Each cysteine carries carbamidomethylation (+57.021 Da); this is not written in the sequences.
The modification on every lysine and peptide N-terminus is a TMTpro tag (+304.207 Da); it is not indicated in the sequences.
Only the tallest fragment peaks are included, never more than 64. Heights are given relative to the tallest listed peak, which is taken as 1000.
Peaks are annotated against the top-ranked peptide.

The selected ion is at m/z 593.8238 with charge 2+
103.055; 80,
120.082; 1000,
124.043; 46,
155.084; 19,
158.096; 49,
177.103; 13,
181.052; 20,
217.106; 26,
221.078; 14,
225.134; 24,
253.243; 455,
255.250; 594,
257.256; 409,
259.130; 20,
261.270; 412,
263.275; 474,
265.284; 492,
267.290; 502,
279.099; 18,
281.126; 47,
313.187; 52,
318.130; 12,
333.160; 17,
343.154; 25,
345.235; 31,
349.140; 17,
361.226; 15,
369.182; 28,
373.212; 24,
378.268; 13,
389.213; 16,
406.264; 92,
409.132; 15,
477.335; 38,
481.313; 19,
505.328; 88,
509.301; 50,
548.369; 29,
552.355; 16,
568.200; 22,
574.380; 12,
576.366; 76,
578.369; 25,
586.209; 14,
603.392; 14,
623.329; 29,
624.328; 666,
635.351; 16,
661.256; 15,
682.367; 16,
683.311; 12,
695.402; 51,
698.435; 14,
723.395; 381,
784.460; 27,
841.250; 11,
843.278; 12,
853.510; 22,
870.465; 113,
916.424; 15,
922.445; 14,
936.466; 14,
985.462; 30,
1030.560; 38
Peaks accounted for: 509.301 b2, 624.328 b3, 723.395 b4, 870.465 b5, 481.313 a2, 695.402 a4, 120.082 immonium F
Best candidate: GFDVFNAL
Confidence: 0.80

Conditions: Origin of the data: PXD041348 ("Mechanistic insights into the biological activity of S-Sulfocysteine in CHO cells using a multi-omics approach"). The biological material was derived from Cricetulus griseus. Sample conditions: run type: fraction series; strain: CHO-K1 GS; material: cells; extract: tryptic peptides, high pH reversed-phase fraction; fraction: fraction 3. Digestion of the proteins employed trypsin. Spectra from timsTOF Pro.